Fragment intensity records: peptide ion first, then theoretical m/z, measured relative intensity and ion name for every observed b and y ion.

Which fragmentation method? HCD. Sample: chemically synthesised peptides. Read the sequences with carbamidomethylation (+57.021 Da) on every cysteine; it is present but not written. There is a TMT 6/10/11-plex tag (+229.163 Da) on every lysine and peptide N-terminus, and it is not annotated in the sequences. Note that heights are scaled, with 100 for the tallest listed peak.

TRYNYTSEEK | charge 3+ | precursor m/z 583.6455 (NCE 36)
721.393[100] y4
822.441[57] y5
634.361[52] y3
505.318[48] y2
376.276[43] y1
622.809[32] b8++
687.330[27] b9++
244.163[19] b2++
464.248[18] b5++
985.504[18] y6
514.772[16] b6++
487.319[15] b2
1373.653[15] b9
382.716[14] b4++
764.425[11] b4
709.859[10] y9++

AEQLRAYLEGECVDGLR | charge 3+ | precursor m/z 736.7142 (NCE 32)
345.224[100] y3
175.119[48] y1
932.459[43] b14++
745.396[25] b11++
905.415[24] y8
558.308[22] b3
825.411[19] b12++
652.364[18] b9++
825.917[16] y14++
430.250[14] b2
1034.457[14] y9
414.250[12] b5++
301.207[11] b1
671.393[11] b4
960.970[11] b15++
719.350[10] y6
1017.512[10] b16++
1147.541[10] y10
559.320[9] y5
587.843[9] b8++
680.875[8] b10++
1381.642[8] y12
1310.604[7] y11
460.251[5] y4
531.301[5] b7++
874.946[4] b13++
848.393[3] y7
889.946[3] y15++
1303.721[3] b9
1489.785[3] b11
288.203[2] y2
449.769[2] b6++
954.468[2] y16++
1061.594[2] b7

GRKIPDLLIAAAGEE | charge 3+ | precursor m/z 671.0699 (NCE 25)
148.060[100] y1
563.361[86] b6++
804.024[83] b11++
839.543[75] b12++
868.053[58] b13++
768.505[53] b10++
932.575[44] b14++
732.987[42] b9++
334.124[34] y3
676.445[31] b8++
405.162[29] y4
277.103[20] y2
476.199[12] y5
547.236[8] y6
619.903[8] b7++
457.321[5] b4++
886.488[5] y9
660.320[2] y7

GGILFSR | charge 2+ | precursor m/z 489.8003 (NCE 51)
344.213[100] b2
457.297[98] b3
175.119[57] y1
570.381[22] b4
287.192[13] b1
262.151[10] y2
409.219[8] y3
522.303[6] y4
692.409[1] y6

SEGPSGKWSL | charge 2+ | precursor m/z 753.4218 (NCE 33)
446.245[100] b2
687.875[95] b9++
551.319[85] b7++
644.359[83] b8++
1060.599[68] y8
503.266[45] b3
317.202[41] b1
1003.577[34] y7
1189.641[25] y9
687.351[21] b5
819.493[16] y5
762.471[9] y4
502.292[5] y7++
1101.630[4] b7

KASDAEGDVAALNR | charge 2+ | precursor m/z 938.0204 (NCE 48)
616.830[100] b8++
643.389[49] y6
175.119[46] y1
587.428[23] b1
860.524[17] b4
1015.517[15] y10
1232.652[12] b8
289.162[9] y2
473.283[8] y4
402.246[7] y3
544.320[7] y5
666.364[7] b9++
658.465[6] b2
815.437[6] y8
559.316[5] b7++
745.497[2] b3

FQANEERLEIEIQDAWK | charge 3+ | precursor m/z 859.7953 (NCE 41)
376.276[100] y1
505.297[76] b2
377.239[72] b1
633.392[48] y3
819.420[45] b5
690.377[44] b4
576.334[40] b3
562.355[32] y2
948.462[30] b6
673.849[17] b9++
748.419[15] y4
876.478[13] y5
794.912[12] b11++
552.785[9] b7++
730.391[8] b10++
972.997[7] b14++
1104.564[5] b7
317.200[4] y3++
609.327[4] b8++
851.454[4] b12++
495.285[3] y6++

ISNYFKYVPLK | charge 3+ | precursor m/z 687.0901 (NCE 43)
586.413[100] y3
376.276[74] y1
343.254[34] b1
606.363[32] b6++
687.895[27] b7++
430.286[19] b2
544.329[18] b3
685.481[18] y4
707.393[15] b4
489.360[13] y2
737.429[11] b8++
854.461[9] b5
848.544[6] y5
603.405[4] y6++
859.008[4] y10++
676.939[3] y7++
842.497[2] b10++
1211.719[2] b6
293.710[1] y3++
758.471[1] y8++
815.492[1] y9++
1374.782[1] b7

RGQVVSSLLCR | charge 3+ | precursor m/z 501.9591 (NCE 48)
175.119[100] y1
443.293[33] b2
735.382[33] y6
286.179[27] b3++
472.280[23] b7++
448.234[19] y3
428.764[18] b6++
385.248[16] b5++
335.714[15] b4++
648.350[15] y5
193.639[14] b1++
335.150[13] y2
571.351[10] b3
222.150[9] b2++
561.318[9] y4
386.271[8] b1
834.450[8] y7
670.420[6] b4
943.552[5] b7
1118.599[3] y10

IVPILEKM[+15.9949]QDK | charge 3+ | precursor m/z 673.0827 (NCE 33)
442.323[100] b2
788.463[76] y9++
343.254[73] b1
376.276[69] y1
837.997[35] y10++
821.486[26] b10++
562.331[18] y5++
626.426[16] b7++
619.361[11] y3
491.303[6] y2
683.394[6] y7++
765.544[6] b5
699.943[3] b8++
766.397[3] y4

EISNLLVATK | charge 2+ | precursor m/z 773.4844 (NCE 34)
548.361[100] y3
359.213[90] b1
786.456[74] b5
647.429[63] y4
899.540[61] b6
477.323[57] y2
760.513[56] y5
376.276[51] y1
472.297[51] b2
673.372[48] b4
998.608[46] b7
1074.672[31] y8
559.329[23] b3
1069.646[20] b8
1187.756[18] y9
873.597[16] y6
987.640[12] y7
1170.693[8] b9